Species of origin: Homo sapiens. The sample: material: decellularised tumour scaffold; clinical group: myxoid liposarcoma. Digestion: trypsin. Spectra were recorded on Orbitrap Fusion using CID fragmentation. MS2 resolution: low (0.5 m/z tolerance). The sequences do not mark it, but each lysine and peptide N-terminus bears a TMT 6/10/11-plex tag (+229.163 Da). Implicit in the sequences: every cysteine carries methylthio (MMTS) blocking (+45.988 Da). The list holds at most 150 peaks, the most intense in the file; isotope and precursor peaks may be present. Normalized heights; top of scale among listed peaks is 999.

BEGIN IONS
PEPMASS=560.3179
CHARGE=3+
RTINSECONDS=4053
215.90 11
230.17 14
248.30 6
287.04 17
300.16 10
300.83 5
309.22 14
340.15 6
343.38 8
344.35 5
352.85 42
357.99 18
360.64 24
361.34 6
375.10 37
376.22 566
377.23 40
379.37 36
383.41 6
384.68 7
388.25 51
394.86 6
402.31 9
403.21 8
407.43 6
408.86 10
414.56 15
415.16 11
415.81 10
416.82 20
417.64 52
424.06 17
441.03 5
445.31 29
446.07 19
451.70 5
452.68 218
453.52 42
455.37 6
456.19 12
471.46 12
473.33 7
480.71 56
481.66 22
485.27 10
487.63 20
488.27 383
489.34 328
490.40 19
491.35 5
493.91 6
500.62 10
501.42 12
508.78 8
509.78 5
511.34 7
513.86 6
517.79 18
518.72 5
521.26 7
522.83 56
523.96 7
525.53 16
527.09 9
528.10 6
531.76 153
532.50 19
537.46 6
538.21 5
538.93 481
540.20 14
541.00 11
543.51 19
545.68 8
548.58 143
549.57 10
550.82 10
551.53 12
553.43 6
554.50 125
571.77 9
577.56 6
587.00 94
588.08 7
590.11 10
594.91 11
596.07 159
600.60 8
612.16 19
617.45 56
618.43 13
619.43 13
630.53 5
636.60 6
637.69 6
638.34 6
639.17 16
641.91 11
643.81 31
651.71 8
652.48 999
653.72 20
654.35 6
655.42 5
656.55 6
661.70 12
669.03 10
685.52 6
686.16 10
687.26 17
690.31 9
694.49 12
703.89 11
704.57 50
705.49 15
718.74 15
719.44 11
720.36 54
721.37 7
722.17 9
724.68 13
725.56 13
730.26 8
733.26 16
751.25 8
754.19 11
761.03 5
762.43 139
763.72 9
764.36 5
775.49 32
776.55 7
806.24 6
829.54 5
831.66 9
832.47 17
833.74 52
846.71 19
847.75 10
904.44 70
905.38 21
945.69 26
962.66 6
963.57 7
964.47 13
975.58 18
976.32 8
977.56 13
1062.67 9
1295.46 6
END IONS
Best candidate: CLNNLAASQLK
Estimated confidence: 0.99
Mods: only the fixed ones
Elemental formula: C66[13C]8H129N17[15N]2O20S2
Monoisotopic mass: 1677.9312 Da
Bonds covered: 6 of 10
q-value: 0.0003
Protein's organism: Homo sapiens
Observed mass: 1677.932 Da
Assignments:
376.22	y1
489.34	y2
617.45	y3
704.57	y4
352.85	y4^2+
775.49	y5
388.25	y5^2+
720.36	b4
904.44	b6
452.68	b6^2+
488.27	b7^2+
531.76	b8^2+
596.07	b9^2+
652.48	b10^2+
522.83	b8-18^2+
587.00	b9-18^2+
554.50	prec-18^3+
377.23	y1 isotope
490.40	y2 isotope
618.43	y3 isotope
705.49	y4 isotope
721.37	b4 isotope
776.55	y5 isotope
905.38	b6 isotope